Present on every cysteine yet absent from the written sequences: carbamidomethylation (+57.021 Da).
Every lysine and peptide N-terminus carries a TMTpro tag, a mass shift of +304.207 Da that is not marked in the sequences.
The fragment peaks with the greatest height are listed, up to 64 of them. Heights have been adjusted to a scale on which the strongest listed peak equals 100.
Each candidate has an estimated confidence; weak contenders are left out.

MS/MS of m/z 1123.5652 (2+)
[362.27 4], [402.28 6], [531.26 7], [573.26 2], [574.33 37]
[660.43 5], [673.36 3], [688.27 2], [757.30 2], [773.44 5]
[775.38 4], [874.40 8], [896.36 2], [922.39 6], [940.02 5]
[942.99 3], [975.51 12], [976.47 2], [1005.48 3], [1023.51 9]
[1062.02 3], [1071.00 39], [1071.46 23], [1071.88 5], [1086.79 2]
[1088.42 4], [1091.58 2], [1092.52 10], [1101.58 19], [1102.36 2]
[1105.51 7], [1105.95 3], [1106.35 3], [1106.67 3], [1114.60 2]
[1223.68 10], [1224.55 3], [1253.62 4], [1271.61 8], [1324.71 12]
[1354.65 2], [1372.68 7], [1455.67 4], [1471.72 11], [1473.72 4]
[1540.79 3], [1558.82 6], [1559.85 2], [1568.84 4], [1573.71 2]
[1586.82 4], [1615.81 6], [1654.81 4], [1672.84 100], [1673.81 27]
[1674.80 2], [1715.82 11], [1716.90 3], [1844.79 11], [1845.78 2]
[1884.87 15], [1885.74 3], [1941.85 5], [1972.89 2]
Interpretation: GPDGGSFTTFTTLEEGAVR, 99%
Modified residues: only the fixed ones
Calculated mass: 2245.1187 Da
Precursor mass error: -1.3 ppm
Share of listed intensity explained: 71%
Source protein: Secreted protein (KY5_7565, A0A291QM91)
Precursor neutral mass: 2245.116 Da
Stretches of unproven order: P2-D3, T9-F10, G16-A17, V18-R19
Annotated peaks: 402.28: y4, 531.26: y5, 773.44: y7, 874.40: y8, 975.51: y9, 1223.68: y11, 1324.71: y12, 1471.72: y13, 1615.81: y15, 1672.84: y16, 1884.87: y18, 942.99: y18²⁺, 362.27: b1, 574.33: b3, 688.27: b5, 775.38: b6, 922.39: b7, 1023.51: b8, 1271.61: b10, 1372.68: b11, 1473.72: b12, 1586.82: b13, 1715.82: b14, 1844.79: b15, 1972.89: b17, 1105.51: y10-NH3, 1540.79: y14-H2O, 1654.81: y16-H2O, 757.30: b6-H2O, 1005.48: b8-H2O, 1253.62: b10-H2O, 1354.65: b11-H2O, 1455.67: b12-H2O, 1568.84: b13-H2O, 1114.60: parent-H2O²⁺, 976.47: y9 iso1, 1224.55: y11 iso1, 1673.81: y16 iso1, 1716.90: b14 iso1, 1845.78: b15 iso1, 1885.74: y18 iso1

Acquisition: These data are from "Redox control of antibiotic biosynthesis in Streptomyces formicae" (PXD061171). The sample was prepared from Streptomyces formicae. Sample details: material: whole-cell biomass; medium: SFM agar; time: 5 days growth. The peptides come from proteins digested with trypsin. The instrument was Orbitrap Eclipse, and the fragmentation method was CID. Fragments were measured at unit resolution, so match them within 0.5 m/z.